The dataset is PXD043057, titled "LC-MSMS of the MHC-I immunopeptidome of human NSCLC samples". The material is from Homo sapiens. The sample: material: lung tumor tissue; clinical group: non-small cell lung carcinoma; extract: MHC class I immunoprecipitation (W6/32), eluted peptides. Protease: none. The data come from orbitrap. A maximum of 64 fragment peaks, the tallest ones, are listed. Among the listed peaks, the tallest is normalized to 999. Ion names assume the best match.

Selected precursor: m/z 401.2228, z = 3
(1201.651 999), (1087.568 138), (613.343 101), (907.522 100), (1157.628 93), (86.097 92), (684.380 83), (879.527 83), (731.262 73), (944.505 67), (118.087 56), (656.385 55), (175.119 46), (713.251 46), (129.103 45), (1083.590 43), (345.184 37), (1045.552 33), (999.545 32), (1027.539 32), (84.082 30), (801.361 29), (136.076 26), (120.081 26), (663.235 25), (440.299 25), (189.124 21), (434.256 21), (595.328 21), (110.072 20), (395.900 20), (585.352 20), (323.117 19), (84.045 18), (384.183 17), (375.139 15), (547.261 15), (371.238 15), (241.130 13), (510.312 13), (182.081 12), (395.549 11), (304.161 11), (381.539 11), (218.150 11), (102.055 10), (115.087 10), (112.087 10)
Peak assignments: y1 +R 175.119, y2 +E 304.161, y4 +GW 547.261, y7 +IRQ 944.505, b3 +TRI 371.238, b8 1027.539, y8-NH3 1083.590, b2-NH3 241.130, b4-NH3 510.312, a8 999.545, precursor-NH3+++ 395.549, precursor 1201.651, imm. E-H2O 84.045, imm. L/I 86.097, imm. E 102.055, imm. R-NH3 112.087
Peptide matches:
- TRIRQGWER [90%]
Mods: none; Chemical formula: C51H84N20O14; Theoretical neutral mass: 1200.6476 Da; Cleavages seen: 5 of 8; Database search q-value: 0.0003; Protein match: Metalloreductase STEAP4 (STEAP4, Q687X5); Organism: Homo sapiens; Observed mass: 1200.647 Da; Order taken from the database: T1-R2, R4-Q5, G6-W7